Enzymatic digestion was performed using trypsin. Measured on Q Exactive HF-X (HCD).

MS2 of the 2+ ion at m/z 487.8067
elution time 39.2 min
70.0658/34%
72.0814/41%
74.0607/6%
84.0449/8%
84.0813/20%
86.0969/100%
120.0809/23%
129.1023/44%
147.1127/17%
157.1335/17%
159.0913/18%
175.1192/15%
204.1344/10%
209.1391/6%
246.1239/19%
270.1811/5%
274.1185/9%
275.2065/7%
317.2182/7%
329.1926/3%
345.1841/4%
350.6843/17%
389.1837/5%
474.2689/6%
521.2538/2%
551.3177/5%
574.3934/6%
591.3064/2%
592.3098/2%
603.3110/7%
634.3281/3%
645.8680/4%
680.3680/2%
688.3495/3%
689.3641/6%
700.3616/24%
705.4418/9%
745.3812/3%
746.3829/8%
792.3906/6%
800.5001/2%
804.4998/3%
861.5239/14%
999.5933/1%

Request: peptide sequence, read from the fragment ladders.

In neutral form, the 2+ precursor at m/z 487.8067 has a mass of 973.599 Da.

y series, read from the C-terminus, beginning at water plus a proton (19.018):
y1 147.1127: +128.0949 = K
y2 275.2065: +128.0938 = K
y ion 574.3934: +299.1869 = an unresolved gap
y ion 705.4418: +131.0484 = M
y ion 804.4998: +99.0580 = V
y ion 861.5239: +57.0241 = G
MH+ minus the last y ion: 113.08 = L/I

Result: LGVM[299.1869 Da]KK, incomplete where a mass is shown. Any L could be I.

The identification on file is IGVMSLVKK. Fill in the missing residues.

299.1869 Da is SLV, whose residues add up to 299.185.
Its calculated mass is 973.599 Da, and the precursor gives 973.599.

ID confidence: high
Labelled peaks:
147.1127	y1 +K
275.2065	y2 +K
574.3934	y5 +SLV
705.4418	y6 +M
804.4998	y7 +V
861.5239	y8 +G
270.1811	b3 +IGV
129.1023	y1-H2O
72.0814	Imm-V
84.0813	Imm-K-NH3
86.0969	Imm-L/I